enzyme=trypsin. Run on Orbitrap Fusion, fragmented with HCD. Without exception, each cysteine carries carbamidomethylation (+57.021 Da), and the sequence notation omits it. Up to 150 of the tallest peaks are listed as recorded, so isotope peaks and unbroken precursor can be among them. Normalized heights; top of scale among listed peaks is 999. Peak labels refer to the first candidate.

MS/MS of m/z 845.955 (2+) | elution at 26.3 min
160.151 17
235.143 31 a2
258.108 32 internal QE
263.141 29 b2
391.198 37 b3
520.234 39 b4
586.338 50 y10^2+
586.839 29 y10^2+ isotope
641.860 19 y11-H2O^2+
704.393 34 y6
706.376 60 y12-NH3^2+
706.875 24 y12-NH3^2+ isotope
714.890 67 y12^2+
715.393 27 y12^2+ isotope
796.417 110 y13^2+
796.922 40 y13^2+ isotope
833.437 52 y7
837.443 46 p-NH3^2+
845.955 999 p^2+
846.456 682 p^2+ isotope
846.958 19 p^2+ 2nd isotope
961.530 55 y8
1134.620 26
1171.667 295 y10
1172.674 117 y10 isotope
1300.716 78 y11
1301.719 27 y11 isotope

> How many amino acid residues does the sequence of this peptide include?
Length: 14 residues.

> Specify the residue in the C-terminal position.
Arginine [R].

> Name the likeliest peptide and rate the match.
  VYQEPIKESLVTER [99%]

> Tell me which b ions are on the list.
b2, b3 and b4.

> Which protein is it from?
Putative oxidoreductase (FEAC_05060, A0A0D8FWX2), residues 110 to 123.

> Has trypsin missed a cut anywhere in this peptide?
After K7; 1 in total.

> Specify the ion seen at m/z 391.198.
The annotation at m/z 391.198 is b3, which stands for the first 3 residues (VYQ), charge 1+.